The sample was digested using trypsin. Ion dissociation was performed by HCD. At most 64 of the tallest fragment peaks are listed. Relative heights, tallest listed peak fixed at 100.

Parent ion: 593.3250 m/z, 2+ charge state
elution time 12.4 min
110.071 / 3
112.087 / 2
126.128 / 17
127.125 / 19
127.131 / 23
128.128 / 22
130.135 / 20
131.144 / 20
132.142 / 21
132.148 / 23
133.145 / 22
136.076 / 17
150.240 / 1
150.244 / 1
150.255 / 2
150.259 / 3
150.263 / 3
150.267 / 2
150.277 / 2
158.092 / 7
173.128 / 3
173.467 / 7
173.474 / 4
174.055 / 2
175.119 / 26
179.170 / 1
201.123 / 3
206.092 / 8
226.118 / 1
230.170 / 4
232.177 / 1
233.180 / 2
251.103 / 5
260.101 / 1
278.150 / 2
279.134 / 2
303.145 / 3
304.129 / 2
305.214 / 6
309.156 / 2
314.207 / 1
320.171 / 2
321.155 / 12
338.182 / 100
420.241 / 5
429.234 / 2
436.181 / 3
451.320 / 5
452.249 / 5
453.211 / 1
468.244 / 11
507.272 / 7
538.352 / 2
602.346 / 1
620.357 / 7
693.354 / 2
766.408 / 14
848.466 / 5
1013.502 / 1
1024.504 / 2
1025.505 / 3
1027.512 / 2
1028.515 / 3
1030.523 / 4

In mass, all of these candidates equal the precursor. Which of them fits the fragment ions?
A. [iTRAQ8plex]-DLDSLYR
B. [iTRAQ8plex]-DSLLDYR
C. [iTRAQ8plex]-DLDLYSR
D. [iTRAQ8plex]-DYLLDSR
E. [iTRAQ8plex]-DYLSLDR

Choice B ([iTRAQ8plex]-DSLLDYR). Compare the matched b and y ions: 5 for A, 8 for B, 3 for C, 3 for D and 3 for E.

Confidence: 99%
Fragment assignments:
m/z 112.087: immonium R-NH3
m/z 136.076: immonium Y
m/z 158.092: y1-NH3+
m/z 175.119: y1+
m/z 305.214: intact tag
m/z 314.207: int(SLL)
m/z 320.171: y2-H2O+
m/z 321.155: y2-NH3+
m/z 338.182: y2+
m/z 420.241: b1+
m/z 429.234: int(SLLD)
m/z 436.181: y3-NH3+
m/z 453.211: y3+
m/z 507.272: b2+
m/z 602.346: b3-H2O+
m/z 620.357: b3+
m/z 766.408: y6+
m/z 848.466: b5+